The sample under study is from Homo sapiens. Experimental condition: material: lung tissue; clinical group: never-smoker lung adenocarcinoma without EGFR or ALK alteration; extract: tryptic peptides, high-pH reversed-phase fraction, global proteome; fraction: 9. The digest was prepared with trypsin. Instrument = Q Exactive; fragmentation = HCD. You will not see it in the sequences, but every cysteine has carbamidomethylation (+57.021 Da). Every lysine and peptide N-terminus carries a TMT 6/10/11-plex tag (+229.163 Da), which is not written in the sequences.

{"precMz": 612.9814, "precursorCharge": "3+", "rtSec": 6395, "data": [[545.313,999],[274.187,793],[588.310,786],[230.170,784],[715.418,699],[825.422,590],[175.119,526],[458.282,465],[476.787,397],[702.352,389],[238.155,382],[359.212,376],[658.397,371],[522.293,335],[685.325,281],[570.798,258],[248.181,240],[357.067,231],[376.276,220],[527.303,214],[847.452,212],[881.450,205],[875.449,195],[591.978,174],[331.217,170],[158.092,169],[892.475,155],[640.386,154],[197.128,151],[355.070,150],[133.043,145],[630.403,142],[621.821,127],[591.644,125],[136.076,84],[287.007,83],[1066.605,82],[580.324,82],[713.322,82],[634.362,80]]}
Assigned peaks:
175.119 → y1
274.187 → y2
588.310 → y5
702.352 → y6
359.212 → b1
458.282 → b2
545.313 → b3
658.397 → b4
715.418 → b5
875.449 → b6
158.092 → y1-NH3
685.325 → y6-NH3
527.303 → b3-H2O
640.386 → b4-H2O
331.217 → a1
630.403 → a4
847.452 → a6
591.644 → precursor-CH4SO^3+
133.043 → imm C(cam)
230.170 → whole tag
591.978 → precursor-CH4SO^3+ 13C
ID: EVSLGCM[Oxidation]LNGQEVR [probable, 90%]
Mods: oxidation on M7
Chemical formula: C72[13C]4H130N21[15N]O26S2
Theoretical neutral mass: 1835.9073 Da
Intensity explained: 67%
Bonds covered: 10 of 13
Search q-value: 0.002
Protein: Beta-2-syntrophin (SNTB2, Q13425)
Organism: Homo sapiens
Order not shown by the fragments: M7-L8, G10-E12